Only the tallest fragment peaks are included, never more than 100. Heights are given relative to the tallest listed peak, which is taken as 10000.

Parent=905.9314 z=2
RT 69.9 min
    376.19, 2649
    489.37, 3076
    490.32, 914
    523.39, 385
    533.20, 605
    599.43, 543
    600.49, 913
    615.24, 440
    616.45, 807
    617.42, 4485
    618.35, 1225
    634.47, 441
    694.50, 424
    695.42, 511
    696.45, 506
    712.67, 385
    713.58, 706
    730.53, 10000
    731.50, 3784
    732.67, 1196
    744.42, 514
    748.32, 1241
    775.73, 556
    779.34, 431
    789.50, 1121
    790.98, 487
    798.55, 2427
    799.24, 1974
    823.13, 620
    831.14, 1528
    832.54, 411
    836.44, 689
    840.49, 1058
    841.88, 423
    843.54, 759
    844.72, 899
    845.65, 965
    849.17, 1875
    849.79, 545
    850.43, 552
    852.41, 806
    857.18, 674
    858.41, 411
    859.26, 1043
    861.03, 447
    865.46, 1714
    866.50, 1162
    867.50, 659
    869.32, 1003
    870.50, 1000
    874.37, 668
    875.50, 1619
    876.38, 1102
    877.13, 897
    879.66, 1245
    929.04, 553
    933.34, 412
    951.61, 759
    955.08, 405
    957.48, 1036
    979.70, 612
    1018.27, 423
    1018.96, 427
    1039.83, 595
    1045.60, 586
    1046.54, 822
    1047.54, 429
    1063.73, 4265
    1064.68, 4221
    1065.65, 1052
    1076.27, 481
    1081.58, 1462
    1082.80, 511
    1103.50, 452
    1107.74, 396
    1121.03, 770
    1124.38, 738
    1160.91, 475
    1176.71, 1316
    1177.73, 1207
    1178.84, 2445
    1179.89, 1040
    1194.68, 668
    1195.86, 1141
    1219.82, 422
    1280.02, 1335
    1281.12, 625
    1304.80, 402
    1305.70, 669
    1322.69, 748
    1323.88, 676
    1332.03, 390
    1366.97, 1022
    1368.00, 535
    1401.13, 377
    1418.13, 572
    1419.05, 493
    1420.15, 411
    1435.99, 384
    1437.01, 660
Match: NTD[Carbamidomethyl]GSTDYGILQINSR, probability 65%; else [Carbamidomethyl]-NTDGSTDYGILQINSR, probability 10%; else other, probability 25%
Peak labels, assuming the first:
- y3, 376.19
- y4, 489.37
- y4 13C, 490.32
- y5-H2O, 599.43
- y5-NH3, 600.49
- b6-H2O, 615.24
- b6-NH3, 616.45
- y5, 617.42
- y5 13C, 618.35
- y6-NH3, 713.58
- y6, 730.53
- y6 13C, 731.50
- b7, 748.32
- y14-H2O 2+, 789.50
- y14 2+, 798.55
- y7, 843.54
- y15 2+, 849.17
- y9-H2O, 1045.60
- y9, 1063.73
- b10, 1081.58
- b11-H2O, 1176.71
- b11-H2O 13C, 1177.73
- y10, 1178.84
- y10 13C, 1179.89
- b11, 1194.68
- b12-NH3, 1305.70
- b12, 1322.69
- b12 13C, 1323.88

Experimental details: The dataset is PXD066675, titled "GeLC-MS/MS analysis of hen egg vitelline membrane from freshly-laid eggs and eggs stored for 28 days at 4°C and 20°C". Source species: Gallus gallus. Conditions of this sample: strain: Lohmann Tradition laying hens; material: egg vitelline membrane; time: 28 days storage; treatment: storage at 20 °C. Digest: trypsin. The spectra were recorded on LTQ Orbitrap Velos. MS2 resolution: low (0.5 m/z tolerance).